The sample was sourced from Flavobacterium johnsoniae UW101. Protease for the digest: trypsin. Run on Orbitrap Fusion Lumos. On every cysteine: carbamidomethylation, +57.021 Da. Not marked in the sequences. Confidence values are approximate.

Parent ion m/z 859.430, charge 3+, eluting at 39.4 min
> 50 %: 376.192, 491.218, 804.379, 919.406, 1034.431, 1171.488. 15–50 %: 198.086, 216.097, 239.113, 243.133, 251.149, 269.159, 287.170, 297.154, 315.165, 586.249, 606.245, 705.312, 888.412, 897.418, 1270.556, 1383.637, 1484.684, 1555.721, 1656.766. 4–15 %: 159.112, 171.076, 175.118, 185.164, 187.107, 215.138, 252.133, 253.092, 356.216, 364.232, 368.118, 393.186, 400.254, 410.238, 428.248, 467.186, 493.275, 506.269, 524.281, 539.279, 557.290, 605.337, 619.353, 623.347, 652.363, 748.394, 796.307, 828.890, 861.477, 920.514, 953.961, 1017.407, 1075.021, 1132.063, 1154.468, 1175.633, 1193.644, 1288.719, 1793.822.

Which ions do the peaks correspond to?
175.12: y1 +R
376.19: y3 +SN
491.22: y4 +D
606.25: y5 +D
705.31: y6 +V
804.38: y7 +V
919.41: y8 +D
1034.43: y9 +D
1171.49: y10 +H
586.25: y10++
1270.56: y11 +V
1383.64: y12 +L
1484.68: y13 +T
1555.72: y14 +A
1656.77: y15 +T
828.89: y15++
1793.82: y16 +H
897.42: y16++
953.96: y17++ +I
1075.02: y19++ +EL
216.10: b3 +GAS
315.17: b4 +V
428.25: b5 +I
557.29: b6 +E
920.51: b9 +LIH
1193.64: b12 +TAT
1017.41: y9-NH3
1154.47: y10-NH3
888.41: y16-H2O++
198.09: b3-H2O
297.15: b4-H2O
410.24: b5-H2O
539.28: b6-H2O
652.36: b7-H2O
1175.63: b12-H2O
1288.72: b13-H2O
287.17: a4
400.25: a5
159.11: int SV-CO
187.11: int SV
215.14: int TL
239.11: int HT
243.13: int IE
251.15: int IH
253.09: int HD
356.22: int IEL
364.23: int LIH
368.12: int HDD
467.19: int VHDD
493.28: int ELIH

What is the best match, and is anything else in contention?
GASVIELIHTATLVHDDVVDDSNR [99%]